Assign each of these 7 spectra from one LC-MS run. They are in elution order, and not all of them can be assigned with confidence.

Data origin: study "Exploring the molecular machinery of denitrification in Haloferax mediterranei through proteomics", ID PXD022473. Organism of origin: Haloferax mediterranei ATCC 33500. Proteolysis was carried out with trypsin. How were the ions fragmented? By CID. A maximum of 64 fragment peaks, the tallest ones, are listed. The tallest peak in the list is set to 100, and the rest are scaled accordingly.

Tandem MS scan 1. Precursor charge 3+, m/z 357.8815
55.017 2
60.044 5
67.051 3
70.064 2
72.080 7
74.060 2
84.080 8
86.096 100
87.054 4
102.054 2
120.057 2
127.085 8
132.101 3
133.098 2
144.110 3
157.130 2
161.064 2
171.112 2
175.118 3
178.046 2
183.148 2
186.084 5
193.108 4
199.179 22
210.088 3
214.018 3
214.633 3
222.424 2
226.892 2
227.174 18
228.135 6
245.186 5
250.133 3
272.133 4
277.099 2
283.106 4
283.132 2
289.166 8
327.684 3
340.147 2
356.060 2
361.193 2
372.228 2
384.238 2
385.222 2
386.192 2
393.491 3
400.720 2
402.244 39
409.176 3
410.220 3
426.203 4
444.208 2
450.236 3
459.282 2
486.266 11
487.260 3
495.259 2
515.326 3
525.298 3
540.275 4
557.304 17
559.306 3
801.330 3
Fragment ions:
175.118  y(1)
289.166  y(2)
402.244  y(3)
515.326  y(4)
372.228  b(3)
486.266  b(4)
557.304  b(5)
272.133  y(2)-17
384.238  y(3)-18
385.222  y(3)-17
540.275  b(5)-17
199.179  int LL-28
227.174  int LL
228.135  int IN
60.044  imm(S)
84.080  imm(K-17)
86.096  imm(L/I)
87.054  imm(N)
ID: [+43.0058]-SKINALLNR [0.75] / SK[+43.0058]INALLNR [0.10] / anything else [0.15]
Localization is not certain.

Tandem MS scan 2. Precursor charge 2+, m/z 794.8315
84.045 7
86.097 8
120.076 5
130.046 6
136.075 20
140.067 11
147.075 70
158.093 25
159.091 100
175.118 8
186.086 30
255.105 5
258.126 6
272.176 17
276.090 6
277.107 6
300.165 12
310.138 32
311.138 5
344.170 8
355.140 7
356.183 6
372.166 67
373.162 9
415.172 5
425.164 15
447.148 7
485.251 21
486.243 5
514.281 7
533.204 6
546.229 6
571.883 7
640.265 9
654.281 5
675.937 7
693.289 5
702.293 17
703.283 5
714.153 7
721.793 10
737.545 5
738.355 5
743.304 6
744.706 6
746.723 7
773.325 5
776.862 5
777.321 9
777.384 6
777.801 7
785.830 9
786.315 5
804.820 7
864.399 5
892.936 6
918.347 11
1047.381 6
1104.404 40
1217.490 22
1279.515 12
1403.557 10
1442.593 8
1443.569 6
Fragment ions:
147.075  y(1)
310.138  y(2)
425.164  y(3)
918.347  y(8)
1047.381  y(9)
1104.404  y(10)
1217.490  y(11)
1403.557  y(12)
186.086  b(2)
372.166  b(3)
485.251  b(4)
1279.515  b(12)
1442.593  b(13)
355.140  b(3)-17
654.281  b(6)-17
158.093  a(2)
344.170  a(3)
785.830  p-18(2+)
786.315  p-17(2+)
84.045  imm(E-18)
86.097  imm(L/I)
136.075  imm(Y)
159.091  imm(W)
ID: NAWIGEGEGEVDYQ, carrying a sodium ion in place of a proton (+21.982 Da) at an undetermined site [0.90]

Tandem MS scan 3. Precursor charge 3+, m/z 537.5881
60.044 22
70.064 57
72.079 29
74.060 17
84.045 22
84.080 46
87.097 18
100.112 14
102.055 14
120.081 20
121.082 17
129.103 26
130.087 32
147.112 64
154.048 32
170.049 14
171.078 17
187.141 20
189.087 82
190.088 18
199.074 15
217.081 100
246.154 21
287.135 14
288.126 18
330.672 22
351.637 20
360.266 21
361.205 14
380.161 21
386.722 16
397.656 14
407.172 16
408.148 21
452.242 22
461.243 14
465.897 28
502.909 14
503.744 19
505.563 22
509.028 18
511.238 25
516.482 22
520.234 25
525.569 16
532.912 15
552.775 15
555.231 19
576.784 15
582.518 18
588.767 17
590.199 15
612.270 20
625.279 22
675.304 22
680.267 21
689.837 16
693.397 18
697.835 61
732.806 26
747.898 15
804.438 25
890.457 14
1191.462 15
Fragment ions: nothing assigned
ID: no peptide assigned

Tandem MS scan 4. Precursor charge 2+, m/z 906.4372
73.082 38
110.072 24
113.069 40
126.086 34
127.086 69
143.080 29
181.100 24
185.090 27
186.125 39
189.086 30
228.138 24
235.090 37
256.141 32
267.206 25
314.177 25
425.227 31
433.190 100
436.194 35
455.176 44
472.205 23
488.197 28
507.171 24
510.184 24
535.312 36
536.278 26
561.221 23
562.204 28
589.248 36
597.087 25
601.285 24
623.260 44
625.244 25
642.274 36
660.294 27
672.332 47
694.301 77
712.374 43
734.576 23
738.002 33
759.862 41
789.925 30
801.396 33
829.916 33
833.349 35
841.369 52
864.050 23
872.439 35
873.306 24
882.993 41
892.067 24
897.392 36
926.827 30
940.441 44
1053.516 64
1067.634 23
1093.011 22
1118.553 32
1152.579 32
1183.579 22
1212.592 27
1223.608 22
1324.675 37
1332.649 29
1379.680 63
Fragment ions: nothing assigned
ID: not identified

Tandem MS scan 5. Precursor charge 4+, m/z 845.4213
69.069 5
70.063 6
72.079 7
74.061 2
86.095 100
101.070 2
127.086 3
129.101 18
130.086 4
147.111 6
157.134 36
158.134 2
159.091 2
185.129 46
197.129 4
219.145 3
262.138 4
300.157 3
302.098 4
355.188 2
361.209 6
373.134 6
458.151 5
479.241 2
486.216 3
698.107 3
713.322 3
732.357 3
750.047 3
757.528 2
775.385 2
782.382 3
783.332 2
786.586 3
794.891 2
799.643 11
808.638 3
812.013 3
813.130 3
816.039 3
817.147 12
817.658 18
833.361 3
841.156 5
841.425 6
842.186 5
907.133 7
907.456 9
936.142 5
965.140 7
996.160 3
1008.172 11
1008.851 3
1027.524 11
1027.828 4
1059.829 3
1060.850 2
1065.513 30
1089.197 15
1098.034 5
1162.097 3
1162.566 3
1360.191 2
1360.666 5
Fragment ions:
147.111  y(1)
74.061  y(1)(2+)
262.138  y(2)
361.209  y(3)
479.241  y(12)(3+)
782.382  y(13)(2+)
1098.034  y(18)(2+)
732.357  y(18)(3+)
1162.097  y(19)(2+)
1360.191  y(23)(2+)
907.133  y(23)(3+)
936.142  y(24)(3+)
965.140  y(25)(3+)
1008.172  y(26)(3+)
1065.513  y(28)(3+)
1089.197  y(29)(3+)
817.147  y(29)(4+)
185.129  b(2)
300.157  b(3)
486.216  b(5)
129.101  y(1)-18
130.086  y(1)-17
157.134  a(2)
841.156  p-17(4+)
197.129  int PV
302.098  int N[+0.9840]GE
373.134  int AN[+0.9840]GE
70.063  imm(P)
72.079  imm(V)
86.095  imm(L/I)
101.070  imm(Q)
ID: IAN[+0.9840]GESSPVTVKPYELEQFGDLERDEIVDK [0.90]
Theoretical neutral mass: 3377.6515 Da
Error: +1.4 ppm

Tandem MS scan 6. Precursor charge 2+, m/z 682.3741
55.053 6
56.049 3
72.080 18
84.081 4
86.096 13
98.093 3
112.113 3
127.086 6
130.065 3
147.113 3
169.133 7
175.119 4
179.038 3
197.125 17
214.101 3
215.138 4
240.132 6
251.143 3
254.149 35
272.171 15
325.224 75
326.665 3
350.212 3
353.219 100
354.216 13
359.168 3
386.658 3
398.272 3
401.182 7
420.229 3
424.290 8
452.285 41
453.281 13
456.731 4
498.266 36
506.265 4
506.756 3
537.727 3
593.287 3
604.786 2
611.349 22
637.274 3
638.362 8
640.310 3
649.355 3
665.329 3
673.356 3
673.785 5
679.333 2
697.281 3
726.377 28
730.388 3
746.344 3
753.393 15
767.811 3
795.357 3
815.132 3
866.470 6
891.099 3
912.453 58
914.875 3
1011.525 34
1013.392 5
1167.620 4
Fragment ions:
175.119  y(1)
272.171  y(2)
498.266  y(4)
611.349  y(5)
726.377  y(6)
912.453  y(7)
456.731  y(7)(2+)
1011.525  y(8)
506.265  y(8)(2+)
1167.620  y(10)
197.125  b(2)
254.149  b(3)
353.219  b(4)
452.285  b(5)
638.362  b(6)
753.393  b(7)
866.470  b(8)
112.113  a(1)
169.133  a(2)
325.224  a(4)
424.290  a(5)
401.182  int VWD
72.080  imm(V)
86.096  imm(L/I)
ID: [+26.0157]-LGGVVWDLPEPR [0.90]
Theoretical neutral mass: 1362.7296 Da
Error: +3.0 ppm

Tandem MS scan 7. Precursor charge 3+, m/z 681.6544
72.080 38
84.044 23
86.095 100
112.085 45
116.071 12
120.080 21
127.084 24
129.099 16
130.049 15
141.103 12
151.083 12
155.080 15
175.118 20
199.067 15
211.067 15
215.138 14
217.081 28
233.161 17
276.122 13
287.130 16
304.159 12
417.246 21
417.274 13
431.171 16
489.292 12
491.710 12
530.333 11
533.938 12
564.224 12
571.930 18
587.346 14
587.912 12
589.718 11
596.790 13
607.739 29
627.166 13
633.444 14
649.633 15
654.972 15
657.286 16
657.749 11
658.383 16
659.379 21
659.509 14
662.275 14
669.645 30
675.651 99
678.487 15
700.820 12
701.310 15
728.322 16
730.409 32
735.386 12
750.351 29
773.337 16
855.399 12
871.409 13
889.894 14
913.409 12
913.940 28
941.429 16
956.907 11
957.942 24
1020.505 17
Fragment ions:
175.118  y(1)
304.159  y(2)
417.246  y(3)
530.333  y(4)
659.379  y(5)
730.409  y(6)
700.820  y(12)(2+)
750.351  y(13)(2+)
571.930  y(15)(3+)
913.940  y(16)(2+)
217.081  b(2)
287.130  y(2)-17
199.067  b(2)-18
675.651  p-18(3+)
72.080  imm(V)
84.044  imm(E-18)
86.095  imm(L/I)
ID: ESLDVVDETTSVAELLER with a calcium ion in place of two protons (+37.947 Da); the site is not settled [0.90]